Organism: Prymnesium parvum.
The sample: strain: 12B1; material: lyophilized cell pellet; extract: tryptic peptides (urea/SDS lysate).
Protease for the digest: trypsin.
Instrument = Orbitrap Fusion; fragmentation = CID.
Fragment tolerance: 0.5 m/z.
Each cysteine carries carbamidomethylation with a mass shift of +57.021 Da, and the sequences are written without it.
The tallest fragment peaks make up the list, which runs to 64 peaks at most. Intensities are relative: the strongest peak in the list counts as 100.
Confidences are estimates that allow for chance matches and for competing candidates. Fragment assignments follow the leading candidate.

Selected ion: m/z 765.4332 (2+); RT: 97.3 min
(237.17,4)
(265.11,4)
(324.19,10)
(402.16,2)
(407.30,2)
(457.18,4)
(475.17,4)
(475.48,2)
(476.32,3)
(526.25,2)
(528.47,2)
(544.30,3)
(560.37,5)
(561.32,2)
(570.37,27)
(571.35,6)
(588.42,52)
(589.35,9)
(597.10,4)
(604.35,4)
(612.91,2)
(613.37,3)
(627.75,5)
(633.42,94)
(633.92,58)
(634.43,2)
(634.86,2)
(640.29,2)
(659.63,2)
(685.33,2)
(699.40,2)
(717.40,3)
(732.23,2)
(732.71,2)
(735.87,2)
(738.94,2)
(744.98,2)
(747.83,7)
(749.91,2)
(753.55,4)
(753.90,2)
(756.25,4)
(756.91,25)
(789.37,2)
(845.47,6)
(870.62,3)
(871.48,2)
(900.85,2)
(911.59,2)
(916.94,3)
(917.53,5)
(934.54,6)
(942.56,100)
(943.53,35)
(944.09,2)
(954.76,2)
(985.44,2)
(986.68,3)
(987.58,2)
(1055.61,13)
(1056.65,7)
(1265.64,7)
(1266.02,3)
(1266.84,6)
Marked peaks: 476.32 y4, 604.35 y5, 717.40 y6, 845.47 y8, 942.56 y9, 1055.61 y10, 633.42 y12++, 265.11 b2, 475.17 b4, 588.42 b5, 699.40 y6-H2O, 457.18 b4-H2O, 570.37 b5-H2O, 237.17 a2, 560.37 a5, 589.35 b5 M+1, 943.53 y9 M+1, 1056.65 y10 M+1
First choice: TYPILPGALQSTLR
Probability: 0.99
Mods: none; Chemical formula: C70H116N18O20; Precursor mass error: -6.2 ppm; Matched intensity: 64%; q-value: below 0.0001; Protein match: Mitochondrial fission process protein 1 (AB1Y20_008337, A0AB34IU19); Protein positions: 49-62; Taxon: Prymnesium parvum; Precursor neutral mass: 1528.852 Da